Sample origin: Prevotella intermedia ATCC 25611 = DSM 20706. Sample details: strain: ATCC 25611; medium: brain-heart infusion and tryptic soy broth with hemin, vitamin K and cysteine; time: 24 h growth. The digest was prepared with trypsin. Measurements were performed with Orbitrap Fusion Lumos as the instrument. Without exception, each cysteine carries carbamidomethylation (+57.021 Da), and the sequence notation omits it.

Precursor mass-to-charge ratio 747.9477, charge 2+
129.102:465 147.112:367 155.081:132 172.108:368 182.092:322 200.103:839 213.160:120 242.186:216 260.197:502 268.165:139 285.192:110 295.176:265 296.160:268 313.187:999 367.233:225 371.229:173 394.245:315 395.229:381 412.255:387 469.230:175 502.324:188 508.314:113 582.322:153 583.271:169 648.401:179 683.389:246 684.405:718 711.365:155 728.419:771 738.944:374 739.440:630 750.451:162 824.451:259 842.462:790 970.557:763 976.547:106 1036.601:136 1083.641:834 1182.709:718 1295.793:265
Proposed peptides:
  QAIVLKNPELELK (confidence 0.99)
Modifications: none
Chemical formula: C68H119N17O20
Explained intensity: 86%
Cleavages seen: 9 of 12
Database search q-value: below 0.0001
Order not shown by the fragments: Q1-A2, P8-E9, L10-E11
Peak identities:
y1-H2O 129.102
y1 147.112
a2 172.108
b2-H2O 182.092
b2 200.103
internal-IV 213.160
y2-H2O 242.186
y2 260.197
a3 285.192
b3-H2O 295.176
b3-NH3 296.160
b3 313.187
y3-H2O 371.229
b4-H2O 394.245
b4-NH3 395.229
b4 412.255
internal-PELE 469.230
y4 502.324
b5-NH3 508.314
y11(2+) 648.401
y6 728.419
precursor-H2O(2+) 738.944
precursor-NH3(2+) 739.440
b7-NH3 750.451
y7-H2O 824.451
y7 842.462
y8 970.557
b9-NH3 976.547
y9 1083.641
y10 1182.709
y11 1295.793